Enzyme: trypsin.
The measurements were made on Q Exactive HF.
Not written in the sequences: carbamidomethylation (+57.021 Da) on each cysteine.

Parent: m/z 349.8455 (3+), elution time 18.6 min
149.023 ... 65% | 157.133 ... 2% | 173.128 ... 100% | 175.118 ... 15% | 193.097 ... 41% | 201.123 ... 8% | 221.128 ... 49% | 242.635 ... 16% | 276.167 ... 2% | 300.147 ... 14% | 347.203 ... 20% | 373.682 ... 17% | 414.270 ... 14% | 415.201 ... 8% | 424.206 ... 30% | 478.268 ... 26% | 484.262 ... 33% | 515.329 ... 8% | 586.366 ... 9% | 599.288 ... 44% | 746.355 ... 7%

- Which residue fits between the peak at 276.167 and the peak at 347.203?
  The match is alanine (A): gap 71.036, residue mass 71.037.

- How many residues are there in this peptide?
  Number of residues: 9.

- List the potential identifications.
  TVTFDHATR
Posterior probability: 99%

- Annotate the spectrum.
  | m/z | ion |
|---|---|
| 173.13 | a_2 |
| 175.12 | y_1 |
| 201.12 | b_2 |
| 242.64 | y_4^2 |
| 276.17 | y_2 |
| 300.15 | y_5^2 |
| 347.20 | y_3 |
| 373.68 | y_6^2 |
| 415.20 | y_7-H2O^2 |
| 424.21 | y_7^2 |
| 484.26 | y_4 |
| 599.29 | y_5 |
| 746.36 | y_6 |

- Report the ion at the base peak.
  m/z 173.128 is a_2: the first 2 residues (TV), charge 1+, minus CO.

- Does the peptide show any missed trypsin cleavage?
  Zero.